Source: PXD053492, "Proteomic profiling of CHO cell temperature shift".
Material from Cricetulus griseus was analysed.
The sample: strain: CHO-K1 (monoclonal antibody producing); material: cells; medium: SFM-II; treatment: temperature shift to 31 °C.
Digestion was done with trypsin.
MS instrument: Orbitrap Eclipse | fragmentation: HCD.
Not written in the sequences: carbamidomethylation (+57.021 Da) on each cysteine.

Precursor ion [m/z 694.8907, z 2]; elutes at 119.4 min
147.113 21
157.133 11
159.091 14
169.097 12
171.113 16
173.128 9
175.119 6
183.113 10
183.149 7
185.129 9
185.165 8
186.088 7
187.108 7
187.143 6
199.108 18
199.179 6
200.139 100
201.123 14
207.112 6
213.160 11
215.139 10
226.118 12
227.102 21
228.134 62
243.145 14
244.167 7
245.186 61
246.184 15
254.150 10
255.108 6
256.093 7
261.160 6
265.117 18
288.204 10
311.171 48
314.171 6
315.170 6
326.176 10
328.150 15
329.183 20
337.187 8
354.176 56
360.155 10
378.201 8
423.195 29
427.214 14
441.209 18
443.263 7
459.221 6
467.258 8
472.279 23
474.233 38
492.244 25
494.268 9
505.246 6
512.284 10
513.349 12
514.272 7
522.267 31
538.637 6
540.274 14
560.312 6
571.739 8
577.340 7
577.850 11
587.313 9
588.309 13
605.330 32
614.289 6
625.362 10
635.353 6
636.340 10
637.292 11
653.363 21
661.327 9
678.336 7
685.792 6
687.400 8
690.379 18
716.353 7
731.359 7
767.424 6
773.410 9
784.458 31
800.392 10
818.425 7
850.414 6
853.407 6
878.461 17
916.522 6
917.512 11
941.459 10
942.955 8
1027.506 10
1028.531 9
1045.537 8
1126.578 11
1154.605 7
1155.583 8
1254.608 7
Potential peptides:
* NITYLPAGQSVLL | almost certain, 99%
Theoretical neutral mass: 1387.7711 Da; Bonds covered: 8 of 12; Specificity: one end was not made by the enzyme; Stretches of unproven order: N1-I2, G8-S10
Identified fragments: 245.186 = y2; 687.400 = y7; 784.458 = y8; 228.134 = b2; 329.183 = b3; 492.244 = b4; 605.330 = b5; 773.410 = b7; 1045.537 = b10; 767.424 = y8-NH3; 311.171 = b3-H2O; 474.233 = b4-H2O; 587.313 = b5-H2O; 588.309 = b5-NH3; 941.459 = b9-NH3; 1027.506 = b10-H2O; 1126.578 = b11-H2O; 200.139 = a2; 226.118 = int. PAG; 354.176 = int. PAGQ; 378.201 = int. ITY; 441.209 = int. PAGQS; 540.274 = int. PAGQSV